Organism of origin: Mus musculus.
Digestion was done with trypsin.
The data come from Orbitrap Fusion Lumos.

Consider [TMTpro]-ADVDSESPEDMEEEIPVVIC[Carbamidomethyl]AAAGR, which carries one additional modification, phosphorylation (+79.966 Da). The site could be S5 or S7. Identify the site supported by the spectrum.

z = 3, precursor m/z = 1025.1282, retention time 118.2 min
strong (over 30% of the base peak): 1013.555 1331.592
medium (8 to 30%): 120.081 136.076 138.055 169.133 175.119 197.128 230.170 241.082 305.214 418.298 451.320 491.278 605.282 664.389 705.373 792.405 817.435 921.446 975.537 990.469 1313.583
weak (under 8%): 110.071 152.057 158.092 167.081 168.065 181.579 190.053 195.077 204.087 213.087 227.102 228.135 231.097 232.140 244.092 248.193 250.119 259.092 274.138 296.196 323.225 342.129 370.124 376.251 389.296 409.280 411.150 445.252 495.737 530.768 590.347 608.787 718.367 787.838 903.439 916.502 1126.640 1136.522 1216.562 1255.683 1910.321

The modification is assigned to S7: [TMTpro]-ADVDSES[Phospho]PEDMEEEIPVVIC[Carbamidomethyl]AAAGR. Checked against b5 at 792.405 and b6 at 921.446: S7 fits, no fit for S5.

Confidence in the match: confident
Fragment assignments: y1 175.119, y2 232.140, y5 445.252, y6 605.282, y7 718.367, y8 817.435, y9 916.502, y10 1013.555, y11 1126.640, y12 1255.683, b1 376.251, b2 491.278, b3 590.347, b4 705.373, b5 792.405, b6 921.446, y1-NH3 158.092, b6-H2O 903.439, b7-H3PO4 990.469, b9-H3PO4 1216.562, b10-H3PO4 1331.592, internal-PV-CO 169.133, internal-PV 197.128, internal-PE 227.102, internal-EE-CO 231.097, internal-EE-H2O 241.082, internal-EE 259.092, internal-PVV 296.196, internal-PED 342.129, internal-IPVV 409.280, intact tag 305.214